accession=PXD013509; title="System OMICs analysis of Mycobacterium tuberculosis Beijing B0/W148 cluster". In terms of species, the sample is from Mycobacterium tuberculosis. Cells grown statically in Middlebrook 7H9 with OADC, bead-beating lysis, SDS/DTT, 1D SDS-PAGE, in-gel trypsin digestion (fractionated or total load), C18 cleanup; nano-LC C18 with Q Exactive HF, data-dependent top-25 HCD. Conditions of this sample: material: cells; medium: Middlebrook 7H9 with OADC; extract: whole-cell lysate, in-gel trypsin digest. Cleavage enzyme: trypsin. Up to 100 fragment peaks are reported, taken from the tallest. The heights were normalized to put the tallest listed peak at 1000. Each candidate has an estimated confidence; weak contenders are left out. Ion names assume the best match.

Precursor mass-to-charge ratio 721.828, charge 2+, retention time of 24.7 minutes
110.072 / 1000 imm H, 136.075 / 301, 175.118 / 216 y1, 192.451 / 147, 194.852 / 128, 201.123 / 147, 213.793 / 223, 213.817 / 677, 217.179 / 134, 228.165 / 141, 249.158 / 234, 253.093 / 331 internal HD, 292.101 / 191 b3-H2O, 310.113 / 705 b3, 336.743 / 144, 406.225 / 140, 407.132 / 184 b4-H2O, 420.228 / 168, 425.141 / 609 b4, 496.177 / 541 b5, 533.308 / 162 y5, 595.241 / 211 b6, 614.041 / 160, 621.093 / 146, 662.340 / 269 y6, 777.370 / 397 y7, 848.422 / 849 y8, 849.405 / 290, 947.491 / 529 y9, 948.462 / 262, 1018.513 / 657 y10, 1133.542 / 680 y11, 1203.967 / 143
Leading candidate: DGHDAVADEIASSR (prob. 99%)
Chemical formula: C57H91N19O25
Monoisotopic mass: 1441.6433 Da
Matched intensity: 68%
Bond coverage: 8 of 13
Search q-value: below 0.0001
Protein match: 5-methyltetrahydropteroyltriglutamate--homocysteine methyltransferase (metE, P9WK07)
Observed mass: 1441.641 Da
Residues whose order the peaks leave open: D1-H3, I10-S13